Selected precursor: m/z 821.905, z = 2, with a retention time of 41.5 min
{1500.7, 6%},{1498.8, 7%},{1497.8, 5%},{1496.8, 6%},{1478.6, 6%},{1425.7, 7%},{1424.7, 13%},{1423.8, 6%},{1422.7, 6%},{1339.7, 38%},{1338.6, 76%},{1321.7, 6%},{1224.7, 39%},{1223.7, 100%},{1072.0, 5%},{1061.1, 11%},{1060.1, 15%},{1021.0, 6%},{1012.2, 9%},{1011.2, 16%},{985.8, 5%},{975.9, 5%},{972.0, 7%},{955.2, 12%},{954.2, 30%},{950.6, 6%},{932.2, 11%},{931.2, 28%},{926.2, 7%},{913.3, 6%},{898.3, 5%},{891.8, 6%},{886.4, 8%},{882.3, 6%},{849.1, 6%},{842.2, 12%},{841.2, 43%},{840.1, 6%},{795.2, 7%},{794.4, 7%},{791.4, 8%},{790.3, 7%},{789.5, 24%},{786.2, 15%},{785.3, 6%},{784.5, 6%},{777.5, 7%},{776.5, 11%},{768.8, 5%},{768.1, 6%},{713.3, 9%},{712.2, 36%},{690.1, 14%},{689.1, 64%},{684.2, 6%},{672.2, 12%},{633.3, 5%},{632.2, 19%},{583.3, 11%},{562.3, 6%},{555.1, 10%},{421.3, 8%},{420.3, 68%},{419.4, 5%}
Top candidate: [+304.2054]-DYEEIGPSIC[+57.0215]R
Assignment confidence: almost certain, 99%
Other contenders: n/a
Formula: C63[13C]7H111N18[15N]O24S
Cleavages seen: 6 of 10
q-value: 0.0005
Peak labels:
- 420.3: b1
- 421.3: b1 iso1
- 555.1: a2
- 583.3: b2
- 632.2: y5
- 633.3: y5 iso1
- 672.2: y6-NH3
- 684.2: a3
- 689.1: y6
- 690.1: y6 iso1
- 712.2: b3
- 713.3: b3 iso1
- 785.3: y7-NH3
- 841.2: b4
- 842.2: b4 iso1
- 913.3: y8-H2O
- 926.2: a5
- 931.2: y8
- 932.2: y8 iso1
- 954.2: b5
- 955.2: b5 iso1
- 1011.2: b6
- 1012.2: b6 iso1
- 1060.1: y9
- 1061.1: y9 iso1
- 1223.7: y10
- 1224.7: y10 iso1

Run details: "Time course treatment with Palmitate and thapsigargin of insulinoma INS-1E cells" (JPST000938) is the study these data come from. Sample source (organism): Rattus rattus. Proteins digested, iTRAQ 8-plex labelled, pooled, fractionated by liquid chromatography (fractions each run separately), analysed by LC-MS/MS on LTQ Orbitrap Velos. Sample details: material: INS-1E insulinoma cells; strain: INS-1E. The proteins had been digested by trypsin. Run on LTQ Orbitrap Velos, fragmented with CID. Fragment masses are of low resolution, good to about 0.5 m/z.